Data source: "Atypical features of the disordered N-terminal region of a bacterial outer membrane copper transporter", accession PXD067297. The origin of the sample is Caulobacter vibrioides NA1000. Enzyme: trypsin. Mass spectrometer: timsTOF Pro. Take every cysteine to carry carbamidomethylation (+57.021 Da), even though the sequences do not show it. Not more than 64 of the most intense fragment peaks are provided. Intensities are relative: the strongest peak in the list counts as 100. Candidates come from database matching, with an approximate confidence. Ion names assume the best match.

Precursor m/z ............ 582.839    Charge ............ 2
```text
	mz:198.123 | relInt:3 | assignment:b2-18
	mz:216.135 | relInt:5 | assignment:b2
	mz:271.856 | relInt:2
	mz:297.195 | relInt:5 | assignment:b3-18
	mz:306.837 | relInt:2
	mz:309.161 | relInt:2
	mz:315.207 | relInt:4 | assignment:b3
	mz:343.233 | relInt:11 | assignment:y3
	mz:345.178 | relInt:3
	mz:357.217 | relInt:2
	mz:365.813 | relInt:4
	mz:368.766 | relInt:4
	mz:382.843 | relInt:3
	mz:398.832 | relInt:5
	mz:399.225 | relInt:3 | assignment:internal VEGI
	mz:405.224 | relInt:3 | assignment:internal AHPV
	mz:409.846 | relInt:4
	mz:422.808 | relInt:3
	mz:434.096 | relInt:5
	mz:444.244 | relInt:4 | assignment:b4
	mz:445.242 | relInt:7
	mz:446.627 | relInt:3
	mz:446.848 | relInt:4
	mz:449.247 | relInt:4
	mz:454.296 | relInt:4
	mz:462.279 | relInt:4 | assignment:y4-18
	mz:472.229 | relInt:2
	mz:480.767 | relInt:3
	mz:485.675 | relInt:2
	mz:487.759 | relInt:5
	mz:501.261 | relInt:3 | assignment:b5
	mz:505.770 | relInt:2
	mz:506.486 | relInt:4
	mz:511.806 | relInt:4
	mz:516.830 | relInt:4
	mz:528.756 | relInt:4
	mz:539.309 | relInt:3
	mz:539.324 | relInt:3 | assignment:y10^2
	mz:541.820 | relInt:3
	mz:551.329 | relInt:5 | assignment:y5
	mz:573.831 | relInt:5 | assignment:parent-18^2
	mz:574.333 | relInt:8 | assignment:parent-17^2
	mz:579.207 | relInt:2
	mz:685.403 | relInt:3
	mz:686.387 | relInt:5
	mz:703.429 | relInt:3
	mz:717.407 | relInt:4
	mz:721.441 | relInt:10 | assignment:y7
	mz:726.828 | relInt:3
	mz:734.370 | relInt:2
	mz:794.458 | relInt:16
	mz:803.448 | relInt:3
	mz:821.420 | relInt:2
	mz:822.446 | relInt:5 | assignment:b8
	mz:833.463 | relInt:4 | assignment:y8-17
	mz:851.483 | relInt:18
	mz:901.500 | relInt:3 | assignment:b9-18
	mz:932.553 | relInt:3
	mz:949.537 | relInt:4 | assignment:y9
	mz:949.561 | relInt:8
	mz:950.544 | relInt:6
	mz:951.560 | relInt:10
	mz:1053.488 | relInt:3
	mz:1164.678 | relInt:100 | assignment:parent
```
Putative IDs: {"SKVEGIAHPVK": "99%"}
Theoretical neutral mass: 1163.6663 Da; Share of listed intensity explained: 51%; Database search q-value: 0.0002; Residues whose order the peaks leave open: A7-H8, P9-K11